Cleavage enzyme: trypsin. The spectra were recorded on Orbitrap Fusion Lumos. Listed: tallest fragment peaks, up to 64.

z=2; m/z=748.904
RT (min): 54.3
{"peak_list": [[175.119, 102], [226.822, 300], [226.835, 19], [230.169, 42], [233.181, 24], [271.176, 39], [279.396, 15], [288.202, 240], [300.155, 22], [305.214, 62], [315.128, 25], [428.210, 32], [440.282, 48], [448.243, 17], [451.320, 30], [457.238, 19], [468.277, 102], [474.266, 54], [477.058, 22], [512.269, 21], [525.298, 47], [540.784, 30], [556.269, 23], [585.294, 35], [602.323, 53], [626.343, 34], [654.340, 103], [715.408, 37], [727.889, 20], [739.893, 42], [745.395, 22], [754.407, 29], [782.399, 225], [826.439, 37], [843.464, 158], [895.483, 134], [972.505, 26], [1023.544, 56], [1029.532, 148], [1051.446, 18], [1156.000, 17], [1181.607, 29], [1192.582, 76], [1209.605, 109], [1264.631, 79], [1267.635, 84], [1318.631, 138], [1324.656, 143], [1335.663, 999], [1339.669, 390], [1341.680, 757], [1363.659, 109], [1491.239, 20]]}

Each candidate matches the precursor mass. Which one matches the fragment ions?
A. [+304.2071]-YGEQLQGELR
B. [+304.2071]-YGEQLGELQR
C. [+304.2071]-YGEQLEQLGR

[+304.2071]-YGEQLQGELR, listed as A. In terms of matched b and y ions, the counts are 15 for A, 11 for B and 11 for C.

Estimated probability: 99%
Annotation:
175.12: y1
271.18: y2-NH3
288.20: y2
300.16: int. GEL
305.21: whole tag
315.13: int. GEQ
428.21: int. GEQL
440.28: a1
457.24: y4-NH3
468.28: b1
474.27: y4
525.30: b2
585.29: y5-NH3
602.32: y5
626.34: a3
654.34: b3
715.41: y6
739.89: prec-H2O++
754.41: a4
782.40: b4
826.44: y7-NH3
843.46: y7
895.48: b5
972.51: y8
1023.54: b6
1029.53: y9
1181.61: a8
1192.58: b8-NH3
1209.61: b8